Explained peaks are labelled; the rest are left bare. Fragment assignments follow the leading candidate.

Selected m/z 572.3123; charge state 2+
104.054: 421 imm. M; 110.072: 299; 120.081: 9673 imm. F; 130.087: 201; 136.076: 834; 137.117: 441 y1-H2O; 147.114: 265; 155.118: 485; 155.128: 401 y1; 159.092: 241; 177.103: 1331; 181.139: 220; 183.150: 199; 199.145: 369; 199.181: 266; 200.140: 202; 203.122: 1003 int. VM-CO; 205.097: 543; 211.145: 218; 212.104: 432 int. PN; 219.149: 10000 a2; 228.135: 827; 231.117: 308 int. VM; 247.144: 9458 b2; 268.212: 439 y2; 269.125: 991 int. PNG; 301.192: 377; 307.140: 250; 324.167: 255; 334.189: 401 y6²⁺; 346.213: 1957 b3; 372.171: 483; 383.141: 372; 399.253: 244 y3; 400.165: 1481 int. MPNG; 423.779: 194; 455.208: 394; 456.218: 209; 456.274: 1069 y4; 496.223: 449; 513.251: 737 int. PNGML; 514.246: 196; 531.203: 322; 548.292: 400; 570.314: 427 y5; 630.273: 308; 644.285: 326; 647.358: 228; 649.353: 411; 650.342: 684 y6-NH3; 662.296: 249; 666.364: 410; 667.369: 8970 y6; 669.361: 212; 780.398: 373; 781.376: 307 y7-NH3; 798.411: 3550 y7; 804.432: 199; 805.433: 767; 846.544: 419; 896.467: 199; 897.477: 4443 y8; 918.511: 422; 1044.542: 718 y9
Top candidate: VFVMPNGMLK[Label:13C(6)15N(2)] [99%]
Calculated mass: 1142.6072 Da | Mass error: +2.5 ppm | Intensity explained: 80% | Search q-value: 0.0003 | Organism: Homo sapiens | Order not fixed by the main ion series: none

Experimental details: Sampled organism(s): Homo sapiens. Sample conditions: strain: SNU-1; material: cells; health: stomach cancer; fraction: fraction 7. Proteins were cut into peptides with trypsin. The peptide ions were fragmented by HCD; the mass spectrometer was Q Exactive.